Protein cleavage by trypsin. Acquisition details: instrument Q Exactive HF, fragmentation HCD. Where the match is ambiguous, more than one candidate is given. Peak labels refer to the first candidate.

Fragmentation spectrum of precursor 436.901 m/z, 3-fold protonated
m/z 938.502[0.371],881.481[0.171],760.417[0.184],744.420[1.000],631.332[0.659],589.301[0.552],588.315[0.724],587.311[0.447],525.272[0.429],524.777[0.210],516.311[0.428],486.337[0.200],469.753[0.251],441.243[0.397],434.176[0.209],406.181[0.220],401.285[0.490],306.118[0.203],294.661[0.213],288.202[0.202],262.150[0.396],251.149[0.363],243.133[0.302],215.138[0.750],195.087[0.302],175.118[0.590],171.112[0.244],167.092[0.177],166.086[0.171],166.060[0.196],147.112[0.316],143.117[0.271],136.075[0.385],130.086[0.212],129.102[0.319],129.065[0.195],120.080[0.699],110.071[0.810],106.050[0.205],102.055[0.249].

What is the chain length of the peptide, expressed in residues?
Number of residues: 11.

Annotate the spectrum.
- 102.06: imm(E)
- 110.07: imm(H)
- 167.09: internal GH-CO
- 175.12: y1
- 195.09: internal GH
- 215.14: a2
- 243.13: b2
- 251.15: internal HL
- 288.20: y2
- 401.29: y3
- 441.24: y7++
- 469.75: y8++
- 516.31: y4
- 524.78: y9-H2O++
- 525.27: y9-NH3++
- 589.30: y10-H2O++
- 631.33: y5
- 744.42: y6
- 881.48: y7
- 938.50: y8

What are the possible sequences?
IEQGHLDDILR
How sure: 0.99

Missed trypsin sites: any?
None were missed.